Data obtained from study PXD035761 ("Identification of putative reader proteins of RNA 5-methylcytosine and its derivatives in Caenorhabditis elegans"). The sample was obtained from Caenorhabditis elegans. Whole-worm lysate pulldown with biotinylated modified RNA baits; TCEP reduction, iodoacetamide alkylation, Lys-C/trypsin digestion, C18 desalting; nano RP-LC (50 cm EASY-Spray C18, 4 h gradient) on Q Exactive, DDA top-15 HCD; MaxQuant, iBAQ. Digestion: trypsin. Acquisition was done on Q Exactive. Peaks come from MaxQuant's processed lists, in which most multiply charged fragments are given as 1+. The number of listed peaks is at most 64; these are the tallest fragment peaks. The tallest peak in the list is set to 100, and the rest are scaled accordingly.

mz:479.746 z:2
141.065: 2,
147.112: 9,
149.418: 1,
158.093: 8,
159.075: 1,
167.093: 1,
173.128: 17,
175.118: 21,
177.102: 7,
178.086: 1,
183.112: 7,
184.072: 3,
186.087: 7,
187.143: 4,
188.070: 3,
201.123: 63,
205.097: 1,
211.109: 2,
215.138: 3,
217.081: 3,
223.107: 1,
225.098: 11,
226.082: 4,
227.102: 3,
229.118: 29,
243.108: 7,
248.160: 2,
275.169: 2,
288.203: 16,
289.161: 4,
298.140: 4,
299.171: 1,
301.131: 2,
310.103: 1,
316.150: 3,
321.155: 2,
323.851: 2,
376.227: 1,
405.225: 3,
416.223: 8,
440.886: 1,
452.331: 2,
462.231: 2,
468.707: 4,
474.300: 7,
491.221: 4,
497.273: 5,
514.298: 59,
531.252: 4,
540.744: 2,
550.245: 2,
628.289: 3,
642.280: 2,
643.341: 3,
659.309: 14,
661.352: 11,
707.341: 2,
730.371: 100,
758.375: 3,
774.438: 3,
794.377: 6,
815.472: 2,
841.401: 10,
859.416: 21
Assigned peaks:
mz,ion
175.118,y1 +R
288.203,y2 +I
514.298,y4 +PE
643.341,y5 +E
730.371,y6 +S
859.416,y7 +E
229.118,b2 +VE
316.150,b3 +S
158.093,y1-NH3
497.273,y4-NH3
841.401,y7-H2O
211.109,b2-H2O
298.140,b3-H2O
201.123,a2
217.081,internal ES
227.102,internal EP
Ranking:
#1 VESEPEIR	99%
Formula: C40H67N11O16; Calculated mass: 957.4767 Da; Share of listed intensity explained: 64%; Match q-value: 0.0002; Taxon: Caenorhabditis elegans